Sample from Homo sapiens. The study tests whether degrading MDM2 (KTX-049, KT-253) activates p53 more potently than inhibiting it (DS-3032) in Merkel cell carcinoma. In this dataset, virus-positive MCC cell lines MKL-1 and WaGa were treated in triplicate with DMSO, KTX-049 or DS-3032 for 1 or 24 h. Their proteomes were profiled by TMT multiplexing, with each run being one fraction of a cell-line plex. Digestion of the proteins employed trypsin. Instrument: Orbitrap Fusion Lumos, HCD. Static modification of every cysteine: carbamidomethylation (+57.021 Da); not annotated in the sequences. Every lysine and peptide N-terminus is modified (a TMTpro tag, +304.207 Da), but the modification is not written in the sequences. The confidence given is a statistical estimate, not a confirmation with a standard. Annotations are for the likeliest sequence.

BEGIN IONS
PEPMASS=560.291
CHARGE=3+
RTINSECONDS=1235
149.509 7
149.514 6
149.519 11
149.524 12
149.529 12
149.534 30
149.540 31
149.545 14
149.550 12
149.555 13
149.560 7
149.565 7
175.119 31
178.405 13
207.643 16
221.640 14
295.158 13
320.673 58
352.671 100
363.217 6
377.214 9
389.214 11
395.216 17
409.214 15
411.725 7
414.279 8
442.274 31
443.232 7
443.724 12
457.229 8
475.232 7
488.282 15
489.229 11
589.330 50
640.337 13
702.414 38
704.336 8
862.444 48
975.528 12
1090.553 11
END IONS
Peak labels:
| m/z | ion |
|---|---|
| 175.119 | y1 +R |
| 389.214 | y3 +VD |
| 488.282 | y4 +V |
| 589.330 | y5 +T |
| 702.414 | y6 +L |
| 862.444 | y7 +C |
| 975.528 | y8 +L |
| 442.274 | b1 +H |
| 221.640 | b1^2 |
| 295.158 | b2^2 +M(ox) |
| 704.336 | b3 +D |
| 352.671 | b3^2 |
| 409.214 | b4^2 +L |
| 489.229 | b5^2 +C |
| 640.337 | b3-CH4SO |
| 414.279 | a1 |
Peptide call: HM(ox)DLCLTVVDR, probability 99%
PTMs: oxidation on M2 | Matched intensity: 56% | Backbone bonds with an ion: 9 of 10 | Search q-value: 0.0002 | Protein: Polypeptide N-acetylgalactosaminyltransferase 2 (GALNT2, Q10471) | Protein's organism: Homo sapiens | Observed mass: 1677.851 Da